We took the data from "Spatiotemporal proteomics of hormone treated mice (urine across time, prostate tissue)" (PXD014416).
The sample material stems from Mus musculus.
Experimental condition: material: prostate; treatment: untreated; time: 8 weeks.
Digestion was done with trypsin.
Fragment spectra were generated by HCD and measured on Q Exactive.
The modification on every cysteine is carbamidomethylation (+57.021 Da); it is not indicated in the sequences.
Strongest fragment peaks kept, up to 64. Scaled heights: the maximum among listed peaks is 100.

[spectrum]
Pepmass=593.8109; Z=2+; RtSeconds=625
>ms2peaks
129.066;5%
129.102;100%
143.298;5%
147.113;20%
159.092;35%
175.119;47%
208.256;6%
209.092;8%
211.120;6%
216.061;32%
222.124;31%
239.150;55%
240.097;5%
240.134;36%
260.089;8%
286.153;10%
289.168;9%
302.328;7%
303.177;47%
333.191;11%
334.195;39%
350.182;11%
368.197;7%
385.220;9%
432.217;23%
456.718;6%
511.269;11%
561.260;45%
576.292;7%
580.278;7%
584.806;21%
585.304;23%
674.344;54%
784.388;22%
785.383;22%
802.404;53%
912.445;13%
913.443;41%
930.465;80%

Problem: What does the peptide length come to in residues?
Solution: The peptide is 9 residues long.

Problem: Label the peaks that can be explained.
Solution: y1+ 175.119, y2+ 303.177, y3+ 432.217, y4+ 561.260, y5+ 674.344, y6+ 802.404, y7+ 930.465, b3+ 385.220, y2-NH3+ 286.153, y6-H2O+ 784.388, y6-NH3+ 785.383, y7-H2O+ 912.445, y7-NH3+ 913.443, b2-H2O+ 239.150, b2-NH3+ 240.134, b3-NH3+ 368.197, prec-H2O++ 584.806, prec-NH3++ 585.304

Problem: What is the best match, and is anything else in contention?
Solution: QKQQLEEQR
Reliability: 99%

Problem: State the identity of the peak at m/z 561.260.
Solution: Peak at m/z 561.260, assigned y4+: the last 4 residues (EEQR), charge 1+.

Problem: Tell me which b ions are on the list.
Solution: b3.

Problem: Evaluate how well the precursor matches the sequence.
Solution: Compared with the calculated m/z (593.8124), the error amounts to -2.5 ppm.